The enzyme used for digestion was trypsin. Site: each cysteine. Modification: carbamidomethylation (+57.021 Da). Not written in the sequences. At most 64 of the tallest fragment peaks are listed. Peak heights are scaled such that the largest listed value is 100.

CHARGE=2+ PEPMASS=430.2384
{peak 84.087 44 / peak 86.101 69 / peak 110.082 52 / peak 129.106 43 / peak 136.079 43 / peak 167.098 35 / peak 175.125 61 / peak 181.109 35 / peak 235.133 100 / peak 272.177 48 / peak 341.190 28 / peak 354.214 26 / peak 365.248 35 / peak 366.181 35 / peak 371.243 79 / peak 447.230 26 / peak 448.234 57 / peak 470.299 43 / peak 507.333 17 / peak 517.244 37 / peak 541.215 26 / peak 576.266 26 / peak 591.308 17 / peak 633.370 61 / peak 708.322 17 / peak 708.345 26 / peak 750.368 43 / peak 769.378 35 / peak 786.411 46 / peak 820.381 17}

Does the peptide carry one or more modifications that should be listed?
No modification to report.

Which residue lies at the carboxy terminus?
Arginine [R].

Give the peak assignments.
* 272.177 = y2
* 371.243 = y3
* 470.299 = y4
* 633.370 = y5
* 354.214 = y3-NH3

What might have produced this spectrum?
EPYVVPR
Probability correct: 98%
Next best: nothing close

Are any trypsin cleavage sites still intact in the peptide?
No missed sites.

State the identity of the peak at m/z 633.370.
The peak at m/z 633.370 is assigned to y5, which represents the last 5 residues (YVVPR), charge 1+.

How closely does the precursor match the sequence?
With a calculated m/z of 430.2373, the error comes to +2.7 ppm.